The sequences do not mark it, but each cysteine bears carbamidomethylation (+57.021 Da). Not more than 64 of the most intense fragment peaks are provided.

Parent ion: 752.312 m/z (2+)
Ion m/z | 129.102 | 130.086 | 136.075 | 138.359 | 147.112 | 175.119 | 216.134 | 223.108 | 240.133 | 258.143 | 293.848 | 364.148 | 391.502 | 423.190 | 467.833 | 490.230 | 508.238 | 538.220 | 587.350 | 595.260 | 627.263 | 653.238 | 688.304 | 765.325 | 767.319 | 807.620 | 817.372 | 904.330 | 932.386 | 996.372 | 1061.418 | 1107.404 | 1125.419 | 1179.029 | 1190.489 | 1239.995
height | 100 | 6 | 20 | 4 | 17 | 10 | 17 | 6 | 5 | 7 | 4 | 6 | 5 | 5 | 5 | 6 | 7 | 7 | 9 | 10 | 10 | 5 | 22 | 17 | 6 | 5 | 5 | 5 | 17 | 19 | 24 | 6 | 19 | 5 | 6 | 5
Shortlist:
1. YSKEDDLDDM(ox)EK | secure
PTMs: oxidation on M10 | Calculated mass: 1502.6083 Da | Explained intensity: 67% | Backbone bonds with an ion: 7 of 11 | Protein: Transmembrane 9 superfamily member (MEDL_48624, A0A8S3TRA1) | Taxon: Mytilus edulis | Order taken from the database: Y1-S2, D5-L7, M10-E11
What each peak is:
  129.102 y1-H2O+
  1061.418 y9-CH4SO+
  136.075 imm. Y
  1125.419 y9+
  996.372 y8+
  932.386 y8-CH4SO+
  147.112 y1+
  595.260 y10-CH4SO++
  627.263 y10++
  508.238 b4+
  258.143 y2-H2O+
  538.220 y4+
  130.086 y1-NH3+
  223.108 a2+
  490.230 b4-H2O+
  1107.404 y9-H2O+
  653.238 y5+
  423.190 y3+

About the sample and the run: The sample derives from Mytilus edulis. Sample details: material: digestive gland mitochondria; extract: phosphoprotein enrichment; treatment: hypoxia-reoxygenation (10 min anoxia, 15 min reoxygenation). Digestion of the proteins employed trypsin. Mass spectrometer used: Q Exactive.